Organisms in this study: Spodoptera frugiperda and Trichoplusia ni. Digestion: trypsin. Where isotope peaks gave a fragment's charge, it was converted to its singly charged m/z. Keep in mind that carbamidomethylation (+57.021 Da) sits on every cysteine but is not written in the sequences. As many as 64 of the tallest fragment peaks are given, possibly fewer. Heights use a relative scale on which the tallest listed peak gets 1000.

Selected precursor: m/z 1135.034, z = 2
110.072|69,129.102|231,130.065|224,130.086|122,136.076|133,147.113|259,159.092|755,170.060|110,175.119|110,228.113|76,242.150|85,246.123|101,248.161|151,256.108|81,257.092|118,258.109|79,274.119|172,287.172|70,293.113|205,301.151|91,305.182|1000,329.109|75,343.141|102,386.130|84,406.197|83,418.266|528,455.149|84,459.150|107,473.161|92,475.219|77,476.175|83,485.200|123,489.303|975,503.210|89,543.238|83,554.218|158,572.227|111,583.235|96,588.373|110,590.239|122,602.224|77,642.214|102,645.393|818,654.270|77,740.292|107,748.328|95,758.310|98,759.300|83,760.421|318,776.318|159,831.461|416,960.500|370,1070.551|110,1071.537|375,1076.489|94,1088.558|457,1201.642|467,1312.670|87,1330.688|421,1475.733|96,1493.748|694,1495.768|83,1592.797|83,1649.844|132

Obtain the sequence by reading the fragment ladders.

At charge 2+, a precursor m/z of 1135.034 gives a neutral mass of 2268.053 Da.

y series, C-terminal residue first, counted from water plus a proton (19.018):
y1 147.113: +128.095 = K
y2 248.161: +101.048 = T
y3 305.182: +57.021 = G
y4 418.266: +113.084 = L/I
y5 489.303: +71.037 = A
y6 588.373: +99.070 = V
y7 645.393: +57.020 = G
y8 760.421: +115.028 = D
y9 831.461: +71.040 = A
y10 960.500: +129.039 = E
y11 1088.558: +128.058 = Q
y12 1201.642: +113.084 = L/I
y13 1330.688: +129.046 = E
y14 1493.748: +163.060 = Y
y 1649.844: +156.096 = a gap that may be R, or G + V (this step gives no order)
From the final y ion to the full peptide (MH+): 619.22 = an unread stretch

b series read N-terminus first; origin at a proton (1.007):
b2 274.119: +273.112 = a gap that may be C(+57.02) + L/I, or S + W (this step gives no order)
b4 476.175: +202.056 = a gap that may be D + S (this step gives no order)
b 776.318: +300.143 = an unread stretch

Given the precursor mass, the b ion at 476.175 and the y ion at 1649.844 break bonds that are 144.05 apart: a gap that may be G + S (this step gives no order)

Combined: {273.112}{202.056}{144.05}{156.096}YELQEADGVALGTK. These steps give only the mass of each gap. Mass does not tell L from I, so L stands for either.

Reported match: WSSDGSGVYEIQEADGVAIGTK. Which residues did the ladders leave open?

273.112 = WS (calculated 273.111)
202.056 = SD (calculated 202.059)
144.05 = GS (calculated 144.053)
156.096 = GV (calculated 156.090)
Peptide mass: 2268.055 Da (calculated).

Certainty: firm, 99%
Peak identities: y1 +K 147.113, y2 +T 248.161, y3 +G 305.182, y4 +I 418.266, y5 +A 489.303, y6 +V 588.373, y7 +G 645.393, y8 +D 760.421, y9 +A 831.461, y10 +E 960.500, y11 +Q 1088.558, y12 +I 1201.642, y13 +E 1330.688, y14 +Y 1493.748, y16 +GV 1649.844, b2 +WS 274.119, b4 +SD 476.175, b8 776.318, y1-H2O 129.102, y1-NH3 130.086, y3-H2O 287.172, y11-H2O 1070.551, y11-NH3 1071.537, y13-H2O 1312.670, y14-H2O 1475.733, b2-H2O 256.108, b3-H2O 343.141, b6-H2O 602.224, b8-H2O 758.310, a2 246.123, a8 748.328, int IQ 242.150, int QE 258.109, int YE 293.113, int GSGV 301.151, int YEI 406.197, immonium Y 136.076, immonium W 159.092